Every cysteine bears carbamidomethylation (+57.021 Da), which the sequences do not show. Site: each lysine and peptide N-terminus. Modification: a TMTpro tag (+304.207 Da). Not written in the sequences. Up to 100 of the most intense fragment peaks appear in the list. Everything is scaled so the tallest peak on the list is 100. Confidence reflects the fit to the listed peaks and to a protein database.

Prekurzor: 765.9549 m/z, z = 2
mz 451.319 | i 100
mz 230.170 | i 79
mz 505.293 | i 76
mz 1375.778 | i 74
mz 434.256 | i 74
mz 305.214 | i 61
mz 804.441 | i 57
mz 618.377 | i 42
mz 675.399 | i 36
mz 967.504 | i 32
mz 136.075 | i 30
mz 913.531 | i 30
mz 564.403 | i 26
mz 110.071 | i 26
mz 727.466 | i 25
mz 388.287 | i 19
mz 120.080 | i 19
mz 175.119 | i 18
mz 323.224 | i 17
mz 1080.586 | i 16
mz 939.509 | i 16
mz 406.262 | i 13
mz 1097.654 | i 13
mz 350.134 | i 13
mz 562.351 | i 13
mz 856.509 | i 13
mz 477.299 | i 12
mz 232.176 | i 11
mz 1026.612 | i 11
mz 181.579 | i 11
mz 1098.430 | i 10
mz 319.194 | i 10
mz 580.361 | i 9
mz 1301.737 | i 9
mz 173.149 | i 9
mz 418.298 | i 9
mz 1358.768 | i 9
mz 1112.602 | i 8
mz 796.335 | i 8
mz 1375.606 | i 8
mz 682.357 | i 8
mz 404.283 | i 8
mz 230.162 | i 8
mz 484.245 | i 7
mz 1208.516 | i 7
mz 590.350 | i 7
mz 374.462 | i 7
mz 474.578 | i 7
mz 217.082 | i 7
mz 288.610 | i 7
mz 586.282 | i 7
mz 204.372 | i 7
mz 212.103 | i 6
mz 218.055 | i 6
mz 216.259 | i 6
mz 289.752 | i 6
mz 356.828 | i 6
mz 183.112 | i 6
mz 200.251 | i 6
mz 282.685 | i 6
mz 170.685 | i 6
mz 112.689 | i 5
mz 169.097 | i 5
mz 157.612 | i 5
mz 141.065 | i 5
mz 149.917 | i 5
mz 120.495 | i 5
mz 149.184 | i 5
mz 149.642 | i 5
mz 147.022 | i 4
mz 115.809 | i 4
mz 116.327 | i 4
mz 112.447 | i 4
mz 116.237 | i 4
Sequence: EALGEYLK
Probability correct: 0.99
Modified residues: only the fixed ones
Formula: C58[13C]14H117N11[15N]4O20
Monoisotopic mass: 1529.8950 Da
Share of listed intensity explained: 55%
Bonds covered: 7 of 7
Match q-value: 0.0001
Source protein: Activator of 90 kDa heat shock protein ATPase homolog 2 (Ahsa2, Q8N9S3)
Position in protein: 146-153
Organism: Mus musculus
Order taken from the database: none
Ions assigned:
Y immonium 136.08
cleaved tag 305.21
int(GEY) 350.13
a1 406.26
b1 434.26
y1 451.32
a2 477.30
b2 505.29
y2 564.40
b3 618.38
b4 675.40
y3 727.47
b5 804.44
y4 856.51
y5 913.53
a6 939.51
b6 967.50
y6 1026.61
b7 1080.59
y7 1097.65

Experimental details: The origin of the sample is Mus musculus. Experimental condition: material: chondrocytes; extract: total protein (unenriched); fraction: 04. For digestion, trypsin was used. The instrument was Orbitrap Fusion Lumos.